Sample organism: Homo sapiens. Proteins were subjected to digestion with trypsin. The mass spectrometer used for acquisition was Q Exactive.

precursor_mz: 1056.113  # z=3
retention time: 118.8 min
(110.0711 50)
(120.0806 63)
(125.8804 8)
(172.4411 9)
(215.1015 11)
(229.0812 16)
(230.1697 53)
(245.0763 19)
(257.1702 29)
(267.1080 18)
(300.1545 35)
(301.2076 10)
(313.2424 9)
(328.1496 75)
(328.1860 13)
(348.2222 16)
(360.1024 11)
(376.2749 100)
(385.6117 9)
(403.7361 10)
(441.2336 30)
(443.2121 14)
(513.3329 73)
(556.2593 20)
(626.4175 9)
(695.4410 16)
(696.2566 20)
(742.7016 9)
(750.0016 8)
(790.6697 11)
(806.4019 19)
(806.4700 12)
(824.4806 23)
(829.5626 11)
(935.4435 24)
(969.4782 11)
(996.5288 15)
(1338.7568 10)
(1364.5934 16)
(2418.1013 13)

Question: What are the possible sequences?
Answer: (ac)-ADVLDLHEAGGEDFAMDEDGDES(ph)IHK(tmt)
Match confidence: confident

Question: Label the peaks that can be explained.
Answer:
376.2749  y1+
328.1496  b3+
513.3329  y2+
120.0806  immonium F
230.1697  whole tag
110.0711  immonium H
300.1545  a3+
441.2336  b4+
257.1702  y2++
935.4435  b8+
824.4806  y5-H3PO4+
556.2593  b5+
806.4019  b7+
245.0763  internal ED
267.1080  internal HE
348.2222  y4-H3PO4++
695.4410  y4-H3PO4+
1364.5934  b13+
229.0812  b2+
996.5288  y7-H3PO4+
443.2121  internal DVLD
328.1860  internal DVL
360.1024  internal DED
215.1015  internal DV
626.4175  y3+